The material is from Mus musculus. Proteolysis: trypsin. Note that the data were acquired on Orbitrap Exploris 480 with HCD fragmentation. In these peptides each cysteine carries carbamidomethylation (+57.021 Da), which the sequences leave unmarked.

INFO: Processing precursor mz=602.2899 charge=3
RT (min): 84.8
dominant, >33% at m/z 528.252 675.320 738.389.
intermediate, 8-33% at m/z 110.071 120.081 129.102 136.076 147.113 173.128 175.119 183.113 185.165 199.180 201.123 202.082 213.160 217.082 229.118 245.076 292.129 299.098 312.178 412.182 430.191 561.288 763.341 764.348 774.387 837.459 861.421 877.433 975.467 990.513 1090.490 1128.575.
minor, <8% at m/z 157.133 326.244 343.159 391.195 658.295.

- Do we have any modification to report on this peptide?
  None to report.

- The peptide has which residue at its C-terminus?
  Arginine, symbol R.

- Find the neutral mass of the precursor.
  1803.848 Da, calculated as (m/z − 1.00728) × 3.

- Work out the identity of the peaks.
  {"175.119": "y1", "391.195": "y3", "528.252": "y4", "738.389": "y6", "837.459": "y7", "1128.575": "y9", "245.076": "b2", "217.082": "a2", "110.071": "imm H", "136.076": "imm Y"}

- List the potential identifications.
  DETMTVYQVPIHSER (99%)

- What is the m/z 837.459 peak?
  That's y7 at m/z 837.459, in other words the last 7 residues (VPIHSER), charge 1+.

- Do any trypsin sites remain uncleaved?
  No missed sites.

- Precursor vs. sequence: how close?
  Calculation gives m/z 602.2893, hence an error of +1.0 ppm.